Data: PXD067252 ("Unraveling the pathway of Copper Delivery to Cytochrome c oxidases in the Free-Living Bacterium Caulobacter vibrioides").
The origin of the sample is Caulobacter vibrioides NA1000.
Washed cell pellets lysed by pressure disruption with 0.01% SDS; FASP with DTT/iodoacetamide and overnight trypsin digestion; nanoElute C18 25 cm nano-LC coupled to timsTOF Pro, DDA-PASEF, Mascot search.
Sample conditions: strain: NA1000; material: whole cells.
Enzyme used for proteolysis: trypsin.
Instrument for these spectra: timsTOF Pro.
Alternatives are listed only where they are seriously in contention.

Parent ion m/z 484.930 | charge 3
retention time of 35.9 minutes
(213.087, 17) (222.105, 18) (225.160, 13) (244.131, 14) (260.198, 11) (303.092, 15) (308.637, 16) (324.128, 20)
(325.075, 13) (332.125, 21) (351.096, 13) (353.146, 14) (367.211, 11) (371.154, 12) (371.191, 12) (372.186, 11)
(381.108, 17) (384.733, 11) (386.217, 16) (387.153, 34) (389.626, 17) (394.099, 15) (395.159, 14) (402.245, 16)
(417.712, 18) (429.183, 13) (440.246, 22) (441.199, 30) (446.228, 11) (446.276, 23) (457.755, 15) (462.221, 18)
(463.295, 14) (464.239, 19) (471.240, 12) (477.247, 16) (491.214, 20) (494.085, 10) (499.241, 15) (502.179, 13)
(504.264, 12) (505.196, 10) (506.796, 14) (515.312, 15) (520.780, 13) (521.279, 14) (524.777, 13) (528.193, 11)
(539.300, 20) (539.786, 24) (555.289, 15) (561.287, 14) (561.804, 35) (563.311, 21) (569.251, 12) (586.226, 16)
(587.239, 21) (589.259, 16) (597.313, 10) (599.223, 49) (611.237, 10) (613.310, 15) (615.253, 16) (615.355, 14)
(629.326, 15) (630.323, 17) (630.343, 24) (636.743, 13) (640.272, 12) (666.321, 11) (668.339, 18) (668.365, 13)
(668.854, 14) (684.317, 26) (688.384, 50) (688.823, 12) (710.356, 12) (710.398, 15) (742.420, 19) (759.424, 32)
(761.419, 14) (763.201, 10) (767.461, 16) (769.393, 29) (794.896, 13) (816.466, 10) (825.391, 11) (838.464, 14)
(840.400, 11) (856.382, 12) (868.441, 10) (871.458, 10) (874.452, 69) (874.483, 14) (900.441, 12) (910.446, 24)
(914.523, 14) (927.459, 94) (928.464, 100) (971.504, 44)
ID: VEAILGTTEHNIR
How sure: medium, 75%
Ions assigned: 402.245 y3+, 539.300 y4+, 668.339 y5+, 769.393 y6+, 927.459 y8+, 464.239 y8++, 520.780 y9++, 910.446 y8-NH3+, 668.365 y12-H2O++, 668.854 y12-NH3++, 521.279 y9++ M+1, 928.464 y8+ M+1